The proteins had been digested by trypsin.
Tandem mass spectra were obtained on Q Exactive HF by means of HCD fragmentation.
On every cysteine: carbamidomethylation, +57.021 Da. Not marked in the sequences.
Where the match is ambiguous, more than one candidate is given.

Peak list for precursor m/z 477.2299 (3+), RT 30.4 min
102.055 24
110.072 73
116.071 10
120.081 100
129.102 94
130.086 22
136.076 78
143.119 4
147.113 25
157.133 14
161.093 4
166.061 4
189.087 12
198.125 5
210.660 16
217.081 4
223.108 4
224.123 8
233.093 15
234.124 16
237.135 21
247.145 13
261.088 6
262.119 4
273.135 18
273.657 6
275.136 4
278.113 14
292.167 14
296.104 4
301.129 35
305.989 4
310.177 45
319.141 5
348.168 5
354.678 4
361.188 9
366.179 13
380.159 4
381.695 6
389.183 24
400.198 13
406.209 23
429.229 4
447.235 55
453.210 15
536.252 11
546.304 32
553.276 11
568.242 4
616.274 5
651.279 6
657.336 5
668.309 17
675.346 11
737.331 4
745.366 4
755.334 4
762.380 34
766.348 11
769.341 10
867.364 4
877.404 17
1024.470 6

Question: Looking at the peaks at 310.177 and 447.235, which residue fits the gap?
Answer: Difference 137.058, in line with histidine (H) (residue mass 137.059).

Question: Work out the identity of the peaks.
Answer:
120.081	imm. F
129.102	y1-H2O
136.076	imm. Y
110.072	imm. H
447.235	y3
310.177	y2
301.129	int HY
762.380	y6
546.304	y4
147.113	y1
389.183	b3-NH3
102.055	imm. E
406.209	b3
130.086	y1-NH3
237.135	int VH
273.135	int HY-CO
877.404	y7
668.309	b5
234.124	int NF-CO
453.210	int SEVH
278.113	int YN
292.167	b2
400.198	int VHY
366.179	int EVH
189.087	int SE-CO
675.346	y5
536.252	b4-NH3
553.276	b4
224.123	y3^2+
1024.470	y8
651.279	b5-NH3
381.695	y6^2+
273.657	y4^2+
348.168	int EVH-H2O
657.336	y5-H2O
867.364	b7-NH3
737.331	b6-H2O
217.081	int SE
262.119	int NF
275.136	b2-NH3
755.334	b6

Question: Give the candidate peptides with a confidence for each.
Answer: KYNFDSEVHYK
P(correct): 99%
Also possible: none

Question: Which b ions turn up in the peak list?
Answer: b2, b3, b4, b5 and b6.

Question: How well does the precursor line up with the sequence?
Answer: Error +0.3 ppm vs. calculated m/z 477.2297.